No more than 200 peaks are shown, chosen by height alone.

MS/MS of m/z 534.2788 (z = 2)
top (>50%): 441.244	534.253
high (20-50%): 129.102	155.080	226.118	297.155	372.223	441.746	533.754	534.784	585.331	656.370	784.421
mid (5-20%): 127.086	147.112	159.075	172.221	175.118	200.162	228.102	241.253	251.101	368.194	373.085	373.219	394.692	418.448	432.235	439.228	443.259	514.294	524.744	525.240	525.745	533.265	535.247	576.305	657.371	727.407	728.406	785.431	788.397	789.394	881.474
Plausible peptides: {"DAPGAAAAAPGAK": "99%"}
Formula: C45H74N14O16
Theoretical neutral mass: 1066.5407 Da
Precursor error: +2.2 ppm
Bond coverage: 9 of 12
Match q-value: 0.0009
Source protein: Smu-2 suppressor of mec-8 and unc-52 protein (smu-2, Q9N4U5)
Position in protein: 306-318
Taxon: Caenorhabditis elegans
Precursor neutral mass: 1066.543 Da
Order taken from the database: D1-A2, P10-A12
Fragment annotation: 147.112 [y1+]; 372.223 [y4+]; 443.259 [y5+]; 514.294 [y6+]; 585.331 [y7+]; 656.370 [y8+]; 727.407 [y9+]; 784.421 [y10+]; 881.474 [y11+]; 441.244 [y11++]; 129.102 [y1-H2O+]; 159.075 [a2+]; 127.086 [internal PG-CO]; 155.080 [internal PG]; 226.118 [internal APG]; 297.155 [internal APGA]; 368.194 [internal PGAAA]; 439.228 [internal PGAAAA]; 441.746 [y11++ 13C]; 657.371 [y8+ 13C]; 728.406 [y9+ 13C]; 785.431 [y10+ 13C]

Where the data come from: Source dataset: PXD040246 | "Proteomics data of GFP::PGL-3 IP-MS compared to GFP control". Sample: Caenorhabditis elegans. Sample details: material: embryos; treatment: heat stress (26 °C); extract: GFP-Trap immunoprecipitation. The protein sample was treated with trypsin for digestion. MS instrument: Orbitrap Exploris 480 | fragmentation: HCD.